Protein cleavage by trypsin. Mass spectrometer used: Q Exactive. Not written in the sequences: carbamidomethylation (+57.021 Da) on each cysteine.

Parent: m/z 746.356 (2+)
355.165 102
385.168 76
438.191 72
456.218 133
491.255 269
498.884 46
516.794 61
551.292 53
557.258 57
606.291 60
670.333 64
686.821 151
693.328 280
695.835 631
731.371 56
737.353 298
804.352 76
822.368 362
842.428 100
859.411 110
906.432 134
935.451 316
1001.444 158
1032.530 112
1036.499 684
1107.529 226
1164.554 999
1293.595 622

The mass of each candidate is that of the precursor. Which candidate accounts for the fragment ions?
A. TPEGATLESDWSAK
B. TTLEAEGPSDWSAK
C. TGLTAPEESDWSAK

Candidate A, TPEGATLESDWSAK.

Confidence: 99%
Peak assignments: [(355.165, "internal PEGA"), (385.168, "b4"), (438.191, "b5-H2O"), (491.255, "y4"), (557.258, "b6"), (606.291, "y5"), (670.333, "b7"), (686.821, "y13-H2O^2"), (693.328, "y6"), (695.835, "y13^2"), (737.353, "parent-H2O^2"), (804.352, "y7-H2O"), (822.368, "y7"), (935.451, "y8"), (1001.444, "b10"), (1036.499, "y9"), (1107.529, "y10"), (1164.554, "y11"), (1293.595, "y12")]